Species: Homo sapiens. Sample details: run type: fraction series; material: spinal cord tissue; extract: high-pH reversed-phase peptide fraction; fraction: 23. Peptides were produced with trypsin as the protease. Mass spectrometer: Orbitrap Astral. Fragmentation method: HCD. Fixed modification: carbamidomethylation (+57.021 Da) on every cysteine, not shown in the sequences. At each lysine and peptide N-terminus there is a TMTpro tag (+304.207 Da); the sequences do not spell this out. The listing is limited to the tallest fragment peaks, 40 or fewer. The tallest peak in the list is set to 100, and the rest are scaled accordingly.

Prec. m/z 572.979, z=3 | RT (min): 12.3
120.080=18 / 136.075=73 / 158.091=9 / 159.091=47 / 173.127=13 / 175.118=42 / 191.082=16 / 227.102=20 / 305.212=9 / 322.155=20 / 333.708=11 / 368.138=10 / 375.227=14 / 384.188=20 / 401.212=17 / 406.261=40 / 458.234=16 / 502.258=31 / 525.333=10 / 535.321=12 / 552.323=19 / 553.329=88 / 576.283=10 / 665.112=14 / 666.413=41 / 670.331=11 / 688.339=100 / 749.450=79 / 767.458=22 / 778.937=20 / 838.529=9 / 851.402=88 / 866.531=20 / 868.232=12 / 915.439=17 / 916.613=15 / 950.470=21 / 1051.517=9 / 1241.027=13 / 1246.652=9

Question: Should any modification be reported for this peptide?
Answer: None.

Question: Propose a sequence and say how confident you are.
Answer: TFLTVYWTPER
Confidence: near certain

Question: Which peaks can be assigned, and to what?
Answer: 120.080 imm(F) | 136.075 imm(Y) | 158.091 y1-17 | 159.091 imm(W) | 175.118 y1 | 227.102 internal PE | 305.212 whole tag | 384.188 y3-17 | 401.212 y3 | 406.261 b1 | 502.258 y4 | 525.333 a2 | 535.321 b2-18 | 553.329 b2 | 666.413 b3 | 670.331 y5-18 | 688.339 y5 | 749.450 b4-18 | 767.458 b4 | 838.529 a5 | 851.402 y6 | 866.531 b5 | 950.470 y7 | 1051.517 y8